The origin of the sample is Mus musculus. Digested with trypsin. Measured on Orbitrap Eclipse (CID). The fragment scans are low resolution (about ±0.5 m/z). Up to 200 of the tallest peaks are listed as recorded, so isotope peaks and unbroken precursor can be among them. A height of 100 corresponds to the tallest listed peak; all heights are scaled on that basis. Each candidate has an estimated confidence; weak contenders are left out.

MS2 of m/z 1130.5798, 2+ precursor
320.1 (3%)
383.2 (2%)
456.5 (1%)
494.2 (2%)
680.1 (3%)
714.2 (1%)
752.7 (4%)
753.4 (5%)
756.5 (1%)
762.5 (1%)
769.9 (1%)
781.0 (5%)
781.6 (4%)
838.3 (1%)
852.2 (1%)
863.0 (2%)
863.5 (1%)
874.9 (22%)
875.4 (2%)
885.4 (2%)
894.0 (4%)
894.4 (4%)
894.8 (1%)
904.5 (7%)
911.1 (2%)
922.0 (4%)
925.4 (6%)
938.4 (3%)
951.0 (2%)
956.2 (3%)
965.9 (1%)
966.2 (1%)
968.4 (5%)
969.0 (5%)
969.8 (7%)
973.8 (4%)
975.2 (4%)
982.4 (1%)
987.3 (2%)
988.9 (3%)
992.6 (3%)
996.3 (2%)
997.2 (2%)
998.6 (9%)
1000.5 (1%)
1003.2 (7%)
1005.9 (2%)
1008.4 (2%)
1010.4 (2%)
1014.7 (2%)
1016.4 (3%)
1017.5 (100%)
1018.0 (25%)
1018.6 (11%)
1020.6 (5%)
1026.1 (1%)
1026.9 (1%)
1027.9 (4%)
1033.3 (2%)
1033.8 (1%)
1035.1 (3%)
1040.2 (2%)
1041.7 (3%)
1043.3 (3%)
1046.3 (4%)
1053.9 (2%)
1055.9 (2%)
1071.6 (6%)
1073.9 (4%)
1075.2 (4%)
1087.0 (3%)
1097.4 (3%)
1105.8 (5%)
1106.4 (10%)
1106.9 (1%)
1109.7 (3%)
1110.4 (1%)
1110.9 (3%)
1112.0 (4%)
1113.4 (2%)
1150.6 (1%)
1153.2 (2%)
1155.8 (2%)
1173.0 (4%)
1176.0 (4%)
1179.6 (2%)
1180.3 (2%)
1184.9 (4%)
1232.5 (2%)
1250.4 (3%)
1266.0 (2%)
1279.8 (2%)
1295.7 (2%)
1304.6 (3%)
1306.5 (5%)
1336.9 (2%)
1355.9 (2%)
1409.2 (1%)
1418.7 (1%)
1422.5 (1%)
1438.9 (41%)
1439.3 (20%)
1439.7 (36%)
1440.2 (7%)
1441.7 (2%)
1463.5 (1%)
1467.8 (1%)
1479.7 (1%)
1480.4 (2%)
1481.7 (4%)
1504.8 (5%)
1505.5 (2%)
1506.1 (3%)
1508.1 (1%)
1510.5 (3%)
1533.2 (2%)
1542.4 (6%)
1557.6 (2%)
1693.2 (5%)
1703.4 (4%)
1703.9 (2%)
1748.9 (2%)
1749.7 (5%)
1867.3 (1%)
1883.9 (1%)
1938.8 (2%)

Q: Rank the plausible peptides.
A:
* IIPSTPFPQEGQALTLTCESK | 0.99

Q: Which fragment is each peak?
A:
874.9,y16^2
894.4,y8
969.0,y18^2
1017.5,y19^2
1279.8,y12
1504.8,y14
1748.9,y16

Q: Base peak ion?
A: The ion y19^2 accounts for m/z 1017.5: the last 19 residues (PSTPFPQEGQALTLTCESK), charge 2+.

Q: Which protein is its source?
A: Cell adhesion molecule 2 (Cadm2, Q8BLQ9), residues 231 to 251.